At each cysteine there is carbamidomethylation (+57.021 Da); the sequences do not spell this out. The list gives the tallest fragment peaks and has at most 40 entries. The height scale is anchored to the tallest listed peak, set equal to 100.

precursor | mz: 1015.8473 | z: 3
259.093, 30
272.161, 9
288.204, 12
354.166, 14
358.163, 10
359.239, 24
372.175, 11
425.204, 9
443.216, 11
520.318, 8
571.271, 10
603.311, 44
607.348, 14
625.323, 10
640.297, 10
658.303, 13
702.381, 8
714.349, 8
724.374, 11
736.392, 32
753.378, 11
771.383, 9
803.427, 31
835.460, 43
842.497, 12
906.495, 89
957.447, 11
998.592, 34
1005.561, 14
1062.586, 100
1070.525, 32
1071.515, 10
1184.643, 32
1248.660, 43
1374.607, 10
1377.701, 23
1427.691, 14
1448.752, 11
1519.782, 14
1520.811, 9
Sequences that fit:
- EEIAQSIGEIIEDVAAEWGVAVESM[+15.9949]LIK - almost certain
Mods: oxidation on M25; Molecular formula: C134H217N31O47S; Monoisotopic mass: 3044.5264 Da; Mass error: -2.1 ppm; Matched intensity: 74%; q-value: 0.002; Taxon: Sordaria macrospora
Fragment ions: 520.318 y_4, 607.348 y_5, 736.392 y_6, 835.460 y_7, 906.495 y_8, 1005.561 y_9, 1062.586 y_10, 1248.660 y_11, 1377.701 y_12, 1448.752 y_13, 1519.782 y_14, 259.093 b_2, 372.175 b_3, 443.216 b_4, 571.271 b_5, 658.303 b_6, 771.383 b_7, 957.447 b_9, 1070.525 b_10, 1427.691 b_13, 842.497 y_8-CH4SO, 998.592 y_10-CH4SO, 354.166 b_3-H2O, 425.204 b_4-H2O, 640.297 b_6-H2O, 753.378 b_7-H2O, 358.163 int IED

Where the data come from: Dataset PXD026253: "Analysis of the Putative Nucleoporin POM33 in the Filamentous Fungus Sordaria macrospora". The origin of the sample is Sordaria macrospora. Mycelium grown 3 d in liquid BMM; anti-TagRFP-T immunoprecipitation on Protein G Dynabeads; SDS-PAGE, lanes cut into 4 pieces, tryptic in-gel digestion, C18 StageTips; nanoLC C18 94 min gradient, Q Exactive HF, top10 HCD DDA; MaxQuant LFQ. Sample details: material: mycelium; medium: biomalt maize medium (BMM), liquid; time: 3 days growth; extract: anti-TagRFP-T pulldown, in-gel tryptic digest. Proteolytic enzyme: trypsin. Instrument for these spectra: Q Exactive HF. Fragment m/z values are singly charged equivalents where a charge could be assigned, and as recorded otherwise.